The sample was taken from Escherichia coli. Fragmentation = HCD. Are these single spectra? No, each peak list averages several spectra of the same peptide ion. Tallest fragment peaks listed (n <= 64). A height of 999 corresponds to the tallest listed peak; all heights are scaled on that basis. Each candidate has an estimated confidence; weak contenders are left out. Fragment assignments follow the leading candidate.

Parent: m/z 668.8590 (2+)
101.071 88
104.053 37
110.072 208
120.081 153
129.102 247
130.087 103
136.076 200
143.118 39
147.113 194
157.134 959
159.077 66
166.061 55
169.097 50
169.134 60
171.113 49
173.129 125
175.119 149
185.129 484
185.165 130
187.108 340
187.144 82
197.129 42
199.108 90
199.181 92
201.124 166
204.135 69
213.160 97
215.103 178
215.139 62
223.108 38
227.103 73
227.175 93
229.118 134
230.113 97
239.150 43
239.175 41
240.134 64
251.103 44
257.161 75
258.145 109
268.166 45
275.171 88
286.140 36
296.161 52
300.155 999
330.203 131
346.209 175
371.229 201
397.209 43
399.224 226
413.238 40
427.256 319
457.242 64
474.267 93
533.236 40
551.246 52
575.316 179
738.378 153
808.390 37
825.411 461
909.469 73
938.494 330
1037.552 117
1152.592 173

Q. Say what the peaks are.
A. 147.113 = y1 +K; 275.171 = y2 +Q; 346.209 = y3 +A; 474.267 = y4 +Q; 575.316 = y5 +T; 738.378 = y6 +Y; 825.411 = y7 +S; 938.494 = y8 +L; 1152.592 = y10 +DV; 185.129 = b2 +AI; 300.155 = b3 +D; 399.224 = b4 +V; 129.102 = y1-18; 130.087 = y1-17; 257.161 = y2-18; 258.145 = y2-17; 457.242 = y4-17; 808.390 = y7-17; 157.134 = a2; 371.229 = a4; 173.129 = internal-LS-28; 185.165 = internal-VL-28; 187.108 = internal-DV-28; 201.124 = internal-LS; 213.160 = internal-VL; 215.103 = internal-DV; 223.108 = internal-SY-28; 229.118 = internal-ID; 230.113 = internal-TQ; 251.103 = internal-SY; 101.071 = Imm-Q; 136.076 = Imm-Y

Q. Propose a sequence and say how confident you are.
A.
#1 AIDVLSYTQAQK	high, 99%

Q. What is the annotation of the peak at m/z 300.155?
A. Assignment for m/z 300.155: b3, i.e. the first 3 residues (AID), charge 1+.

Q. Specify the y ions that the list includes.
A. y1, y2, y3, y4, y5, y6, y7, y8 and y10.

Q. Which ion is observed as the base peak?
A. At m/z 300.155: b3, corresponding to the first 3 residues (AID), charge 1+.

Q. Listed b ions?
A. b2, b3 and b4.